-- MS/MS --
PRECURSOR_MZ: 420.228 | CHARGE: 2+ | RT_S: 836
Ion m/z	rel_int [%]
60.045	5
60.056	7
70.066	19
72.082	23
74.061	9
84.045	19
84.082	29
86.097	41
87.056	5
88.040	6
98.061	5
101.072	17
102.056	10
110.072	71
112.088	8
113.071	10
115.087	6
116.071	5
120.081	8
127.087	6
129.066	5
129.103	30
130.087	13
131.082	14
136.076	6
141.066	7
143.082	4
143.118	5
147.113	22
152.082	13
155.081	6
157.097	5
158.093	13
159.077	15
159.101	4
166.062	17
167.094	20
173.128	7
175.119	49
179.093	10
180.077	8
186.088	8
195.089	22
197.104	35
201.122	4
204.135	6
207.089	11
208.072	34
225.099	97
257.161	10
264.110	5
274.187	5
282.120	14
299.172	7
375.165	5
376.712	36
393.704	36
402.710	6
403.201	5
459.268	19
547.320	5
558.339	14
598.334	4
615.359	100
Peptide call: SHGVGQVR
ID confidence: firm, 99%
Mods: none
Backbone bonds with an ion: 6 of 7
From protein: Small ribosomal subunit protein uS15 (rps-13, P51404)
Location: 57-64
Organism: Caenorhabditis elegans
Termini: one end was not made by the enzyme
Residues whose order the peaks leave open: G5-Q6
Ions assigned:
615.359 → y6
225.099 → b2
110.072 → Imm-H
175.119 → y1
376.712 → y7(2+)
197.104 → a2
129.103 → int. GV-28
72.082 → Imm-V
195.089 → int. HG
167.094 → int. HG-28
84.045 → Imm-Q-17
459.268 → y4
101.072 → Imm-Q
282.120 → b3
558.339 → y5
158.093 → y1-17
207.089 → b2-18
257.161 → y2-17
112.088 → Imm-R-17
186.088 → int. GQ
157.097 → int. GV
60.045 → a1
264.110 → b3-18
274.187 → y2
598.334 → y6-17

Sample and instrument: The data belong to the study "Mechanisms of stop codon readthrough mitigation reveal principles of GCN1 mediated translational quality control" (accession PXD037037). Species listed for the study: Caenorhabditis elegans and Homo sapiens. Protease: trypsin. The mass spectrometer used was Q Exactive HF, with HCD as the fragmentation method.